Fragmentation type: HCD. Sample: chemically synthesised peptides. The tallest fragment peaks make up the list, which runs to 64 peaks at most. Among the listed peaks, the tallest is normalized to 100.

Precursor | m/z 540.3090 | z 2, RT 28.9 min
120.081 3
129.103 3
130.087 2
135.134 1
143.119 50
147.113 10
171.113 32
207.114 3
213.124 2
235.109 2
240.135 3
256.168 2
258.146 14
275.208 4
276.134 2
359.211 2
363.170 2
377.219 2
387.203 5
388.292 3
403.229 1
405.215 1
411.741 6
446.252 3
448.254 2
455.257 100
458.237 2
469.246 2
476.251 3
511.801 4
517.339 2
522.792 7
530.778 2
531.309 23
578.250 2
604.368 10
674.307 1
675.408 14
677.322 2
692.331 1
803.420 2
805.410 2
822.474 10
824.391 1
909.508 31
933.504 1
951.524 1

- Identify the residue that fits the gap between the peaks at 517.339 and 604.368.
  Taking the difference yields 87.029, in agreement with serine (S), residue mass 87.032.

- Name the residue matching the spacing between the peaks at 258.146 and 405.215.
  The difference is 147.069, which corresponds to phenylalanine (F), residue mass 147.068.

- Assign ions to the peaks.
  y_8++ at 455.257, a_2 at 143.119, b_2 at 171.113, y_8 at 909.508, parent-H2O++ at 531.309, b_3 at 258.146, y_6 at 675.408, y_1 at 147.113, y_5 at 604.368, y_7 at 822.474, y_7++ at 411.741, b_4-H2O at 387.203, y_2 at 275.208, y_9++ at 511.801, b_3-H2O at 240.135, y_3 at 388.292, SF-CO internal at 207.114, y_1-H2O at 129.103, b_5 at 476.251, F immonium at 120.081, y_8-H2O++ at 446.252, SF internal at 235.109, a_5 at 448.254, b_8 at 805.410, y_4 at 517.339, y_1-NH3 at 130.087, b_5-H2O at 458.237, a_4 at 377.219, b_9 at 933.504, b_7 at 692.331, b_4 at 405.215, y_7-NH3++ at 403.229

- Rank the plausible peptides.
  GISFASELKK
Chance of being right: 99%

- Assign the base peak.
  m/z 455.257 represents y_8++, namely the last 8 residues (SFASELKK), charge 2+.

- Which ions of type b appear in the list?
  b2, b3, b4, b5, b7, b8 and b9.